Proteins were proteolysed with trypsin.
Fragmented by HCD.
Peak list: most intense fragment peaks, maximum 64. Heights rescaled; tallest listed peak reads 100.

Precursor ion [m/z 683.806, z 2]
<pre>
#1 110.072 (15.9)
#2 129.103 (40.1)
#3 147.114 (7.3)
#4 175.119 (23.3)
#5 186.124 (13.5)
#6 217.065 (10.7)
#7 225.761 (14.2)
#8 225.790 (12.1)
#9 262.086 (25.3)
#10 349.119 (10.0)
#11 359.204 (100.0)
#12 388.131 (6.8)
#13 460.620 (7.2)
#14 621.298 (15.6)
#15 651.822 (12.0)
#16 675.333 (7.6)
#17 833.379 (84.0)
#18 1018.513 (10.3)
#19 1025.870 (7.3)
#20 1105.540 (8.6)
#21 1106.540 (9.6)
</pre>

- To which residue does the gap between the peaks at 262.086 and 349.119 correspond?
  The gap comes to 87.033. The residue that fits is serine (S), residue mass 87.032.

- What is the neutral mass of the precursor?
  Neutral mass = 2 × (m/z − 1.00728) = 1365.597 Da.

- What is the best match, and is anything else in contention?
  M[Oxidation]NSGKPDFDPSR (0.99)

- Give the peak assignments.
  359.204,y3
833.379,y7
262.086,b2
175.119,y1
621.298,y5
186.124,GK internal
349.119,b3
388.131,b4-H2O

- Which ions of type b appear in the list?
  b2 and b3.